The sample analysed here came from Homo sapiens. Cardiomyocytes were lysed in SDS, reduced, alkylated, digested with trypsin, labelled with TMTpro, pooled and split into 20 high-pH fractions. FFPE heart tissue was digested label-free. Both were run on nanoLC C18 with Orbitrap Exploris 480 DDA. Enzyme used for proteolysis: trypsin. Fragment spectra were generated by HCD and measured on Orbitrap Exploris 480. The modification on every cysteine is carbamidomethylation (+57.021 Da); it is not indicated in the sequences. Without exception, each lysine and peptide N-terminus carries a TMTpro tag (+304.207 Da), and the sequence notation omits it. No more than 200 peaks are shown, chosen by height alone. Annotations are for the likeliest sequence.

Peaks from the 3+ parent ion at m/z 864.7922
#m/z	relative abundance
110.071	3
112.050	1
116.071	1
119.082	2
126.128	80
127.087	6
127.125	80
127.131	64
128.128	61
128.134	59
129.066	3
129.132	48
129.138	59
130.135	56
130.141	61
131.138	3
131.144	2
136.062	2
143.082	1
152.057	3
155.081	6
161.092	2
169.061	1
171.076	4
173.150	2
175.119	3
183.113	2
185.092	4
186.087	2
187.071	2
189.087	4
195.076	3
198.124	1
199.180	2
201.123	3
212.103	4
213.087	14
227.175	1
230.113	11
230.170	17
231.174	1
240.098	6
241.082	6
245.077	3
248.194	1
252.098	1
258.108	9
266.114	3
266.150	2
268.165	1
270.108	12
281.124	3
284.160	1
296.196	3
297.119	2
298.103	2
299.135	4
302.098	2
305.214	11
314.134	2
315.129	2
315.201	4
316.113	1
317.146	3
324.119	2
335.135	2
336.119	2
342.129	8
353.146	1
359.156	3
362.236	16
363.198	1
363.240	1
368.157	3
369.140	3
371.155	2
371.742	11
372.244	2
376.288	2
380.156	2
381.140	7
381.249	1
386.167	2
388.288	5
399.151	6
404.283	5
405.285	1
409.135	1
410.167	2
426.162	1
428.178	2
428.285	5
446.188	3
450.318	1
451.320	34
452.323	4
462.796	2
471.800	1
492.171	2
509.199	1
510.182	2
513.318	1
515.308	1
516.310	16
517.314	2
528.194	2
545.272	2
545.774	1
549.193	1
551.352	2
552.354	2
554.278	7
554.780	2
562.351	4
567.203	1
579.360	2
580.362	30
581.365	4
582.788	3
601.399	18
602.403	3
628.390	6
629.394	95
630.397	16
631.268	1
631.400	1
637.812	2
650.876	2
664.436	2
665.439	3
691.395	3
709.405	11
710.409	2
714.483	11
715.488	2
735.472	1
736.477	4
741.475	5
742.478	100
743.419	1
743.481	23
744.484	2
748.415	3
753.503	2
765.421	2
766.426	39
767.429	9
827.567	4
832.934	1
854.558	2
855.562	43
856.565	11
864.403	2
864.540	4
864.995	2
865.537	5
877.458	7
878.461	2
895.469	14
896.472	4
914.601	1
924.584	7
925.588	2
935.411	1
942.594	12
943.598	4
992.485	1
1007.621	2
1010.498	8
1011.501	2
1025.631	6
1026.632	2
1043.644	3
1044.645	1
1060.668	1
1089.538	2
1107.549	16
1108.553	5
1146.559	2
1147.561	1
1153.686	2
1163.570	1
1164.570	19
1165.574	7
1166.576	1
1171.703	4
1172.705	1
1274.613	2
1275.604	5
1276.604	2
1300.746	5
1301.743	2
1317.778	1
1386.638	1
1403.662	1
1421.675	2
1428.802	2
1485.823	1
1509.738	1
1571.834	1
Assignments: [(126.128, "tag reporter"), (127.087, "PG-CO internal"), (127.125, "tag reporter"), (127.131, "tag reporter"), (128.128, "tag reporter"), (128.134, "tag reporter"), (129.132, "tag reporter"), (129.138, "tag reporter"), (130.135, "tag reporter"), (130.141, "tag reporter"), (131.138, "tag reporter"), (131.144, "tag reporter"), (155.081, "PG internal"), (161.092, "ST-CO internal"), (169.061, "EG-H2O internal"), (171.076, "ST-H2O internal"), (183.113, "IS-H2O internal"), (185.092, "PD-CO internal"), (186.087, "QG internal"), (187.071, "EG internal"), (189.087, "ST internal"), (199.180, "LI-CO internal"), (201.123, "IS internal"), (212.103, "TQ-H2O internal"), (213.087, "PD internal"), (227.175, "LI internal"), (230.113, "TQ internal"), (240.098, "QE-H2O internal"), (245.077, "DE internal"), (258.108, "QE internal"), (268.165, "PGL internal"), (270.108, "GPD internal"), (297.119, "EQG-H2O internal"), (298.103, "EGE-H2O internal"), (299.135, "STQ-H2O internal"), (302.098, "DEG internal"), (305.214, "cleaved tag"), (315.129, "EQG internal"), (316.113, "EGE internal"), (317.146, "STQ internal"), (324.119, "PDE-H2O internal"), (342.129, "PDE internal"), (359.156, "TQE internal"), (362.236, "b1"), (363.240, "b1 13C"), (368.157, "QEQ-H2O internal"), (381.249, "PGLI internal"), (386.167, "QEQ internal"), (399.151, "GPDE internal"), (446.188, "STQE internal"), (451.320, "y1"), (452.323, "y1 13C"), (516.310, "b3"), (517.314, "b3 13C"), (528.194, "PDEGE internal"), (545.272, "y7-H2O++"), (545.774, "y7-H2O++ 13C"), (554.278, "y7++"), (554.780, "y7++ 13C"), (562.351, "y2-H2O"), (580.362, "y2"), (581.365, "PGLIIS internal"), (582.788, "y8++"), (601.399, "a4"), (602.403, "a4 13C"), (629.394, "b4"), (630.397, "b4 13C"), (631.400, "b4 13C2"), (637.812, "y9-H2O++"), (691.395, "y3-H2O"), (709.405, "y3"), (710.409, "y3 13C"), (714.483, "a5"), (715.488, "a5 13C"), (742.478, "b5"), (743.481, "b5 13C"), (744.484, "b5 13C2"), (748.415, "y4-H2O"), (766.426, "y4"), (767.429, "y4 13C"), (827.567, "a6"), (855.562, "b6"), (856.565, "b6 13C"), (877.458, "y5-H2O"), (878.461, "y5-H2O 13C"), (895.469, "y5"), (896.472, "y5 13C"), (914.601, "a7"), (924.584, "b7-H2O"), (925.588, "b7-H2O 13C"), (942.594, "b7"), (943.598, "b7 13C"), (992.485, "y6-H2O"), (1010.498, "y6"), (1011.501, "y6 13C"), (1025.631, "b8-H2O"), (1026.632, "b8-H2O 13C"), (1043.644, "b8"), (1044.645, "b8 13C"), (1089.538, "y7-H2O"), (1107.549, "y7"), (1108.553, "y7 13C"), (1146.559, "y8-H2O"), (1147.561, "y8-H2O 13C"), (1153.686, "b9-H2O"), (1164.570, "y8"), (1165.574, "y8 13C"), (1166.576, "y8 13C2"), (1171.703, "b9"), (1172.705, "b9 13C"), (1274.613, "y9-H2O"), (1275.604, "y9-NH3"), (1276.604, "y9-NH3 13C"), (1300.746, "b10"), (1301.743, "b10 13C"), (1403.662, "y10-H2O"), (1421.675, "y10"), (1428.802, "b11"), (1485.823, "b12")]
Call: GPGLIISTQEQGPDEGEEK, probability 0.99
Mods: only the fixed ones; Molecular formula: C99[13C]14H184N24[15N]4O40; Theoretical neutral mass: 2591.3576 Da; Precursor error: -1.1 ppm; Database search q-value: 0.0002; From protein: Amyloid beta precursor protein binding family B member 1 (APBB1, O00213); Residues: 134-152; Protein's organism: Homo sapiens; Order not shown by the fragments: P2-G3